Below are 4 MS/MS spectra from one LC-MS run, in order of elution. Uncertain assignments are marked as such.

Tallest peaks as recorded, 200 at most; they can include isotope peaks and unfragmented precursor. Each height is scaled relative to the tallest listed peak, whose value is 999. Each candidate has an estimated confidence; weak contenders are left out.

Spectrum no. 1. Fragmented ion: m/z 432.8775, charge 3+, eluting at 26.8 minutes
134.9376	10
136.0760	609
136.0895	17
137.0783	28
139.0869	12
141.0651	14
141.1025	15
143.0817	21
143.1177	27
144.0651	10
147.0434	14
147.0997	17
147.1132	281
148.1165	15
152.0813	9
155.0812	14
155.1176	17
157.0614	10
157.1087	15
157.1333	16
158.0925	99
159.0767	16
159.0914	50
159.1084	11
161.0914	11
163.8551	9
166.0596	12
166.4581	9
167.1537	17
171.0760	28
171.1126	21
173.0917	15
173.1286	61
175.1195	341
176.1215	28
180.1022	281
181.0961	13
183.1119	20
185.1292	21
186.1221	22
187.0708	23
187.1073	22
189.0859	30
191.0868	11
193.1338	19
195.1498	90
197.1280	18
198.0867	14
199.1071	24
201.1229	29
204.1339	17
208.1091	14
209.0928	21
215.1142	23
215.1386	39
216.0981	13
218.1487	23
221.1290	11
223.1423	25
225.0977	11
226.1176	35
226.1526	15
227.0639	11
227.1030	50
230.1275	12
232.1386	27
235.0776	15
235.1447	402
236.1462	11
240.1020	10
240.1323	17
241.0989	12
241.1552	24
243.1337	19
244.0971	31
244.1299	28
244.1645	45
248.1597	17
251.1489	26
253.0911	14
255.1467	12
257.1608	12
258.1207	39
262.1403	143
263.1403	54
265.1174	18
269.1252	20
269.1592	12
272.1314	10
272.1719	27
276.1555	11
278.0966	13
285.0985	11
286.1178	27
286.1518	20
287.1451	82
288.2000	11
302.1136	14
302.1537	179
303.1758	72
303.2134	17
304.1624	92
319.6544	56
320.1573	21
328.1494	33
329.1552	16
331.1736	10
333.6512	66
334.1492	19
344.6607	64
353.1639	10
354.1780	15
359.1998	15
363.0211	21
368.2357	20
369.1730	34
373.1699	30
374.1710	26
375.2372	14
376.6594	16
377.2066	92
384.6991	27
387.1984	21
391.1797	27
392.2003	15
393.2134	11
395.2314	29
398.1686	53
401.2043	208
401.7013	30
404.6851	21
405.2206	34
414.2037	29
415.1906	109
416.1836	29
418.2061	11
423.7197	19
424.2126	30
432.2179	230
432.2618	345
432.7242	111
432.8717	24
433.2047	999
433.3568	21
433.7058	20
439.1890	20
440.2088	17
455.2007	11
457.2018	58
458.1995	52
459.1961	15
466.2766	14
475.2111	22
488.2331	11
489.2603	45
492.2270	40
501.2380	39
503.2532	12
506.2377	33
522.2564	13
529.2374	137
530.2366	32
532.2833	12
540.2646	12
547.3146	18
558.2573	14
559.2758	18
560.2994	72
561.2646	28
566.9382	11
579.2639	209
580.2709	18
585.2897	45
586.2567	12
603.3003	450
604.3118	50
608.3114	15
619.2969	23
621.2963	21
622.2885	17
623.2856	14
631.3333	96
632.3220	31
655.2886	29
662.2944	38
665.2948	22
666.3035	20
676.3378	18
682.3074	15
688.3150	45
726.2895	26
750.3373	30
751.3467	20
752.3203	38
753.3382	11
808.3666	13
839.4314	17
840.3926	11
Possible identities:
1) RDE[+57.0215]AHAAWQR 35%
2) RD[+57.0215]EAHAAWQR 30%
3) [+57.0215]-RDEAHAAWQR 10%
The fragments leave the site open.
Neutral mass: 1295.611 Da
Peaks accounted for, assuming the first: 157.1087 (y1-H2O), 158.0925 (y1-NH3), 159.0914 (immonium W), 175.1195 (y1), 176.1215 (y1 isotope), 265.1174 (b4^2+), 272.1314 (b2), 286.1518 (y2-NH3), 303.1758 (y2), 333.6512 (b5^2+), 334.1492 (b5^2+ isotope), 369.1730 (b6^2+), 384.6991 (y6^2+), 404.6851 (b7^2+), 458.1995 (b3), 489.2603 (y3), 529.2374 (b4), 530.2366 (b4 isotope), 560.2994 (y4), 631.3333 (y5), 808.3666 (b7), 839.4314 (y7)

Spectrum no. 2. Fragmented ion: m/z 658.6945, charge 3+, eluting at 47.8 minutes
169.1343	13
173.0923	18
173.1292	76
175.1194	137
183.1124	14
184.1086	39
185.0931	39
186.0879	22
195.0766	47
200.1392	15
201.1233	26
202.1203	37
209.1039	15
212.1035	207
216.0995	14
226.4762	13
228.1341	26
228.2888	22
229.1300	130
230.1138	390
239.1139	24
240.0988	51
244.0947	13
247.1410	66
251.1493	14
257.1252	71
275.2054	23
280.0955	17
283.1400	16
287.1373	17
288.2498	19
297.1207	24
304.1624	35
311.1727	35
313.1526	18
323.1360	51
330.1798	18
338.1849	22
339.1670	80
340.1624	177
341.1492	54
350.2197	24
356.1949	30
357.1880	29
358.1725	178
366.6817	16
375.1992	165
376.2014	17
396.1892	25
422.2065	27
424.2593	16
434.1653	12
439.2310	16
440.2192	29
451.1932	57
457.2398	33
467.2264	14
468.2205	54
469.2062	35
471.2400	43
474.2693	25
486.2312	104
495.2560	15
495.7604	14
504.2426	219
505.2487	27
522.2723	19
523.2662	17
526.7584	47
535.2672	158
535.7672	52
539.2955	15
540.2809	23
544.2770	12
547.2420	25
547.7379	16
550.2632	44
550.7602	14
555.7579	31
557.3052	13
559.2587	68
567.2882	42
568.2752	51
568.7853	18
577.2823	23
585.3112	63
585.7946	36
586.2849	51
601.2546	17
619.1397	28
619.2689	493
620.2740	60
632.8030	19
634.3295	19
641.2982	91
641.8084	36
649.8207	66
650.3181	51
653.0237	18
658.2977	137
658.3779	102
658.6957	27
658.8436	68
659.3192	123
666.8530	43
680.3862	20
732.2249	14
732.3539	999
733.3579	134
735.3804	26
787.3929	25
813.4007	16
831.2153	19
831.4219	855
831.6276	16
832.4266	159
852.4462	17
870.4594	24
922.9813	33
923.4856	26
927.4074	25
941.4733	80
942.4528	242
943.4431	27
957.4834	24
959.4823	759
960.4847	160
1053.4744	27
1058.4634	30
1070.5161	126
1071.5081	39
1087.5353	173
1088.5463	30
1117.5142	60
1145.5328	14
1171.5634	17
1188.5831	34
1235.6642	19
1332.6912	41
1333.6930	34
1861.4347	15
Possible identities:
1) KYVLHPVFHEVYGEKK with an M+1 precursor 40%
Neutral mass: 1973.062 Da (M+1 peak)
Peaks accounted for: 275.2054 (y2), 304.1624 (y5-NH3^2+), 495.2560 (y8^2+), 495.7604 (y8^2+ isotope), 568.7853 (y9^2+), 666.8530 (y11^2+), 735.3804 (y12^2+), 852.4462 (y7), 922.9813 (y15^2+), 923.4856 (y15^2+ isotope), 1235.6642 (y10), 1332.6912 (y11), 1333.6930 (y11 isotope)

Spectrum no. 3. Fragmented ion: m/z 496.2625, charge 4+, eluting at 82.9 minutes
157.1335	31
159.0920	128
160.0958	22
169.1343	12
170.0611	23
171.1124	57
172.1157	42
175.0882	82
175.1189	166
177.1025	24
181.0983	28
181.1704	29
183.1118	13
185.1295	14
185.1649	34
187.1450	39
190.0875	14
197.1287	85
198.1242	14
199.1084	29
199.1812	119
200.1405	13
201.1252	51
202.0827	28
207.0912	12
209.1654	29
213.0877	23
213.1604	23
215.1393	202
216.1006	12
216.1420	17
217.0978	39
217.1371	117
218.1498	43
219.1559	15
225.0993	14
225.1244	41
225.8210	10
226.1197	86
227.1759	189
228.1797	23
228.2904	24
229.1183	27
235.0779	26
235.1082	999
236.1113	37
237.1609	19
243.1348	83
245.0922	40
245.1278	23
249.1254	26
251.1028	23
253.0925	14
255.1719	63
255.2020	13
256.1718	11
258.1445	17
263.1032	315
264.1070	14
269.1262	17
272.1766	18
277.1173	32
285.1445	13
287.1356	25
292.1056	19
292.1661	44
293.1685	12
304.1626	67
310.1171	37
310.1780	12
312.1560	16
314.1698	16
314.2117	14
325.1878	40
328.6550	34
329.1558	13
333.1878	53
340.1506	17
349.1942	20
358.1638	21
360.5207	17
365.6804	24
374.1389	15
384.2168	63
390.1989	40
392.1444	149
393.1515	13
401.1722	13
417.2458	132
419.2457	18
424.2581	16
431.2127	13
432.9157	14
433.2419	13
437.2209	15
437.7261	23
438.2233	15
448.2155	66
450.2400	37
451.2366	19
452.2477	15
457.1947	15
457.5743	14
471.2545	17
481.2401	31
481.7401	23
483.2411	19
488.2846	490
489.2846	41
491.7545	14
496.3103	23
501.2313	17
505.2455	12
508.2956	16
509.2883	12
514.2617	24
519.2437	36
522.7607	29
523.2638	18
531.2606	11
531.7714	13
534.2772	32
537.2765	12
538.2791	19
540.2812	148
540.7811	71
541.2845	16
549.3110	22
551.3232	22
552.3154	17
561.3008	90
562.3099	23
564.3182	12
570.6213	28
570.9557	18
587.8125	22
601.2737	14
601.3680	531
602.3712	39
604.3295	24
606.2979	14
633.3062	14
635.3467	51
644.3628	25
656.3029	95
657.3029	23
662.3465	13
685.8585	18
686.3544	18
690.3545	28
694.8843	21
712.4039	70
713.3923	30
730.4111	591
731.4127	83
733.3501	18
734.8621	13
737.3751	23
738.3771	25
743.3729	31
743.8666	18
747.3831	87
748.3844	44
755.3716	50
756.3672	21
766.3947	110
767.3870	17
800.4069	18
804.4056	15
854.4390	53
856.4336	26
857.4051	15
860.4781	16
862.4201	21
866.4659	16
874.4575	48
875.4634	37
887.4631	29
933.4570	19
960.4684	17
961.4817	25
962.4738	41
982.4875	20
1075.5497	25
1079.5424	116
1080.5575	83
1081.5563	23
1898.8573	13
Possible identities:
1) [+42.0106]-VLELDYKPQVVHENEK 35%
Neutral mass: 1981.021 Da
Peaks accounted for: 227.1759 (a2), 228.1797 (a2 isotope), 237.1609 (b2-H2O), 255.1719 (b2), 258.1445 (y2-H2O), 328.6550 (y5^2+), 329.1558 (y5^2+ isotope), 360.5207 (y9^3+), 384.2168 (b3), 390.1989 (y3), 452.2477 (b7^2+), 457.5743 (y11^3+), 483.2411 (y8-NH3^2+), 491.7545 (y8^2+), 501.2313 (y4-H2O), 519.2437 (y4), 531.7714 (y9-NH3^2+), 540.2812 (y9^2+), 540.7811 (y9^2+ isotope), 541.2845 (y9^2+ 2nd isotope), 604.3295 (y10^2+), 656.3029 (y5), 657.3029 (y5 isotope), 685.8585 (y11^2+), 686.3544 (y11^2+ isotope), 734.8621 (y12-NH3^2+), 743.3729 (y12^2+), 755.3716 (y6), 854.4390 (y7), 982.4875 (y8), 1079.5424 (y9)

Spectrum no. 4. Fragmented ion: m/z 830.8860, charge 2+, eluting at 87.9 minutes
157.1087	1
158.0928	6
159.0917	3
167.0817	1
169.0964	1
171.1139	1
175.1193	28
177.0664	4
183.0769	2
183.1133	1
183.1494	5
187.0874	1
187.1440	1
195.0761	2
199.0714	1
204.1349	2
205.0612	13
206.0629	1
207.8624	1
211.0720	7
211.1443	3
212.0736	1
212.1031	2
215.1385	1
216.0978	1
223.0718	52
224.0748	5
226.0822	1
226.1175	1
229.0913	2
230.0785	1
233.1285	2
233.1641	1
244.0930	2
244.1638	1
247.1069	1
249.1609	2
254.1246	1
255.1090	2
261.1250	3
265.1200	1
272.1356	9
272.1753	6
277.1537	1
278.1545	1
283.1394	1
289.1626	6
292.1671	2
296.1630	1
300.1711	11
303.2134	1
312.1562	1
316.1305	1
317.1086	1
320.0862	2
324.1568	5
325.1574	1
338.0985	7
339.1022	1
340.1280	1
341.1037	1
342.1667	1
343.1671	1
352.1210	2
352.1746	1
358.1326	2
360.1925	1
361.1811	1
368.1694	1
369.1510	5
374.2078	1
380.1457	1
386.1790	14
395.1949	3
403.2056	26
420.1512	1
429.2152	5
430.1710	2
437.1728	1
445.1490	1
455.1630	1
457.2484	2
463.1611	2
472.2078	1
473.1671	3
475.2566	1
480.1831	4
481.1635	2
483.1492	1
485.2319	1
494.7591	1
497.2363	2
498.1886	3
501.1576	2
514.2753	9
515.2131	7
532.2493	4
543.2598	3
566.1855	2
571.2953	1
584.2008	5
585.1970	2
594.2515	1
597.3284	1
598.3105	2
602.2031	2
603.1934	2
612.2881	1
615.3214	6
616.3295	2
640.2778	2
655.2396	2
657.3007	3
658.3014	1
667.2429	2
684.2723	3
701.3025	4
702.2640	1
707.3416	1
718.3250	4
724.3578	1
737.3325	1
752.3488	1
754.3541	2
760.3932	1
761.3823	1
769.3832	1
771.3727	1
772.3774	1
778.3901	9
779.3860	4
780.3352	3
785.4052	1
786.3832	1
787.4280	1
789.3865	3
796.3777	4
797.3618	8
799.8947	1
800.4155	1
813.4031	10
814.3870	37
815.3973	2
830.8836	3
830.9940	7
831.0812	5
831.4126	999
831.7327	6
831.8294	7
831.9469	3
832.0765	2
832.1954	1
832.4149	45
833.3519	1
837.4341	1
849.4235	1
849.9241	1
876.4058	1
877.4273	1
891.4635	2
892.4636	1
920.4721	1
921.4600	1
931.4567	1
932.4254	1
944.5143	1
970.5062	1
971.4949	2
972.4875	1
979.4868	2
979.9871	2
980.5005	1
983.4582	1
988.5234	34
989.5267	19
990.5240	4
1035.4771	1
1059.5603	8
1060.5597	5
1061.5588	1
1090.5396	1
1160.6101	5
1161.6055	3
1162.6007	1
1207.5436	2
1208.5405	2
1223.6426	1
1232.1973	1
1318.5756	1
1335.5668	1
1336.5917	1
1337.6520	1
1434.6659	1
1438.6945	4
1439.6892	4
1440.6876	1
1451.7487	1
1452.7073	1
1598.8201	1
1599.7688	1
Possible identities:
1) EADYTAPIYTPQNR, carrying a sodium ion in place of a proton (+21.982 Da) at an undetermined site 90%
Neutral mass: 1659.757 Da
Peaks accounted for: 157.1087 (y1-H2O), 158.0928 (y1-NH3), 169.0964 (internal AP), 175.1193 (y1), 183.1494 (internal PI-CO), 195.0761 (a2), 205.0612 (b2-H2O), 206.0629 (b2-H2O isotope), 211.1443 (internal PI), 223.0718 (b2), 224.0748 (b2 isotope), 226.1175 (internal PQ), 247.1069 (internal YT-H2O), 249.1609 (internal IY-CO), 265.1200 (internal YT), 272.1356 (y2-NH3), 277.1537 (internal IY), 289.1626 (y2), 320.0862 (b3-H2O), 338.0985 (b3), 339.1022 (b3 isotope), 374.2078 (internal PIY), 380.1457 (internal DYT), 473.1671 (a4), 475.2566 (internal PIYT), 483.1492 (b4-H2O), 494.7591 (y8^2+), 501.1576 (b4), 514.2753 (y4), 584.2008 (b5-H2O), 602.2031 (b5), 615.3214 (y5), 616.3295 (y5 isotope), 655.2396 (b6-H2O), 778.3901 (y6), 830.8836 (precursor^2+), 891.4635 (y7), 892.4636 (y7 isotope), 970.5062 (y8-H2O), 971.4949 (y8-NH3), 988.5234 (y8), 989.5267 (y8 isotope), 990.5240 (y8 2nd isotope), 1059.5603 (y9), 1060.5597 (y9 isotope), 1061.5588 (y9 2nd isotope), 1160.6101 (y10), 1161.6055 (y10 isotope), 1162.6007 (y10 2nd isotope), 1438.6945 (y12), 1439.6892 (y12 isotope), 1440.6876 (y12 2nd isotope)

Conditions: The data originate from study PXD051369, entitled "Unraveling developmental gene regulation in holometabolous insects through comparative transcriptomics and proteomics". The sample was taken from Bombyx mori. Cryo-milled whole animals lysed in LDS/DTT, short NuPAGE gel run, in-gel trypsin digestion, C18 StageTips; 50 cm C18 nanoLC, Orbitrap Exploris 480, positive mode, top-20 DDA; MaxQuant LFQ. The sample: material: whole animal; time: pupa, day 3 post-pupation; stage: pupa. Proteolysis was carried out with trypsin. Spectra from Orbitrap Exploris 480, fragmentation method HCD.